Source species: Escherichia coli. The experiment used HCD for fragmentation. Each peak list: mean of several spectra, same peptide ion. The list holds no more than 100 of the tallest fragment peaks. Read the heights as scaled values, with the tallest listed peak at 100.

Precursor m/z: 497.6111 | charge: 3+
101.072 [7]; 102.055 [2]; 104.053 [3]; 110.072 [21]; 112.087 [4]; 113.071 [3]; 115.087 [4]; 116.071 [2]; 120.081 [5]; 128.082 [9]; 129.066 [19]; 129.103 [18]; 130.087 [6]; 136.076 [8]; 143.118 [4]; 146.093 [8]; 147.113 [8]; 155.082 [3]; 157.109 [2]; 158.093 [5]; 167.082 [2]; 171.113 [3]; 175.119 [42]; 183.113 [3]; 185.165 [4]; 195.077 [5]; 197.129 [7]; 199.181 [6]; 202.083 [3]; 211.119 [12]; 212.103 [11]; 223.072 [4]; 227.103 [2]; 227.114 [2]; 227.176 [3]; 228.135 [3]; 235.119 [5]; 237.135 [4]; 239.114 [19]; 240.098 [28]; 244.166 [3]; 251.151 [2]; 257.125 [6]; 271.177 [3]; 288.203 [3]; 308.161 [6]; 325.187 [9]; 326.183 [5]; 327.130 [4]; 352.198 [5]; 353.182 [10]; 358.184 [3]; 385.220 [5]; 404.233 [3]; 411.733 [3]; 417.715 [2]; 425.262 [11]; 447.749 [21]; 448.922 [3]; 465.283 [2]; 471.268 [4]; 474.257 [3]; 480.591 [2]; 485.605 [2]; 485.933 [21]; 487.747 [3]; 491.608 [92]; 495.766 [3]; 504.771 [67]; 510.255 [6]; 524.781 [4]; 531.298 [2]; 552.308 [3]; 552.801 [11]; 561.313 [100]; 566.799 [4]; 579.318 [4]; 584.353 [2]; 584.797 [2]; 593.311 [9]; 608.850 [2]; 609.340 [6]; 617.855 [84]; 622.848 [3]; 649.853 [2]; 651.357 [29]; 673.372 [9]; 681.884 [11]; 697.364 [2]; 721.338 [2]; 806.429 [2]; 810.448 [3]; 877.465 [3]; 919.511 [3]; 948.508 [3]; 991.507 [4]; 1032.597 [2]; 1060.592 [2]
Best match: QQILNSRPEHIR
ID confidence: confident
PTMs: none; Calculated mass: 1489.8114 Da; Matched intensity: 72%; Order not shown by the fragments: P8-E9
Ions assigned: 101.072 [a1] | 102.055 [imm(E)] | 110.072 [imm(H)] | 112.087 [imm(R-NH3)] | 157.109 [y1-H2O] | 158.093 [y1-NH3] | 175.119 [y1] | 199.181 [internal-IL-CO] | 202.083 [internal-NS] | 227.103 [internal-PE] | 227.176 [internal-IL] | 228.135 [internal-LN] | 239.114 [b2-H2O] | 240.098 [b2-NH3] | 251.151 [internal-HI] | 257.125 [b2] | 271.177 [y2-NH3] | 288.203 [y2] | 326.183 [y5 2+] | 352.198 [b3-H2O] | 353.182 [b3-NH3] | 358.184 [internal-NSR] | 404.233 [y6 2+] | 411.733 [b7-H2O 2+] | 425.262 [y3] | 447.749 [y7 2+] | 465.283 [b4-H2O] | 471.268 [internal-LNSR] | 491.608 [parent-H2O 3+] | 495.766 [y8-H2O 2+] | 504.771 [y8 2+] | 524.781 [b9-H2O 2+] | 552.308 [y9-H2O 2+] | 552.801 [y9-NH3 2+] | 561.313 [y9 2+] | 593.311 [b10-H2O 2+] | 608.850 [y10-H2O 2+] | 609.340 [y10-NH3 2+] | 617.855 [y10 2+] | 649.853 [b11-H2O 2+] | 651.357 [y5] | 673.372 [y11-NH3 2+] | 681.884 [y11 2+] | 877.465 [y7-NH3] | 919.511 [b8-H2O] | 991.507 [y8-NH3]